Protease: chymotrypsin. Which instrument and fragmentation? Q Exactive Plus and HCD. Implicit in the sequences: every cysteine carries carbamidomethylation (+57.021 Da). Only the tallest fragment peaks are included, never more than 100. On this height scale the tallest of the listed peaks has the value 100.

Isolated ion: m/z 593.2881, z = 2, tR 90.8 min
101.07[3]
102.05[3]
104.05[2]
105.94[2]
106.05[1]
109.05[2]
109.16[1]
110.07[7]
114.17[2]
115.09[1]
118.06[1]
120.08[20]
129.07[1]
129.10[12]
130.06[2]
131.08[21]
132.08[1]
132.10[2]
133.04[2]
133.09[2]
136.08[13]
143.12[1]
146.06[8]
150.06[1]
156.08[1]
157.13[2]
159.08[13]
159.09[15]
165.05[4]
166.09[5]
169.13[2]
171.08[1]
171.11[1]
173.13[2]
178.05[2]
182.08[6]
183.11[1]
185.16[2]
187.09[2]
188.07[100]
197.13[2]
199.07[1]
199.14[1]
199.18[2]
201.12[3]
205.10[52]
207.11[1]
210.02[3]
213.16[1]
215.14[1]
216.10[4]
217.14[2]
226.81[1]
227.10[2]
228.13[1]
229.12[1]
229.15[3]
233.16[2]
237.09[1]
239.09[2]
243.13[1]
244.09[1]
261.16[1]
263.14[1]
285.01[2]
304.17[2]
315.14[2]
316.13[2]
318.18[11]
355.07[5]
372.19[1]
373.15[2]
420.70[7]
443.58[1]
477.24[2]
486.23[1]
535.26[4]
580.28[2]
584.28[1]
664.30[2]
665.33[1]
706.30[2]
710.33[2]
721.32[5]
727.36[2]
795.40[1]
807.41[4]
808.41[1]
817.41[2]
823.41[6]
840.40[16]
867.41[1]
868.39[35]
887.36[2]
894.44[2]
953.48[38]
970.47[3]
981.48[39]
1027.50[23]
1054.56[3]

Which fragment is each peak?
| m/z | ion |
|---|---|
| 101.07 | int. AG-CO |
| 102.05 | imm E |
| 120.08 | imm F |
| 129.07 | int. AG |
| 131.08 | a(2) |
| 136.08 | imm Y |
| 159.08 | b(2) |
| 159.09 | imm W |
| 187.09 | y(1)-H2O |
| 205.10 | y(1) |
| 216.10 | b(3) |
| 233.16 | int. FL-CO |
| 261.16 | int. FL |
| 318.18 | y(2) |
| 535.26 | b(5) |
| 584.28 | prec-H2O++ |
| 664.30 | b(6) |
| 721.32 | b(7) |
| 807.41 | y(6) |
| 840.40 | a(8) |
| 868.39 | b(8) |
| 953.48 | a(9) |
| 970.47 | y(7) |
| 981.48 | b(9) |
| 1027.50 | y(8) |

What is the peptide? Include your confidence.
  SAGYREGFLW | very high, 99%

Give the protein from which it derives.
Arf-GAP with dual PH domain-containing protein 1 (ADAP1, O75689), residues 128 to 137.

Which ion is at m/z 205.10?
The ion at m/z 205.10 is y(1), corresponding to the last residue (W), charge 1+.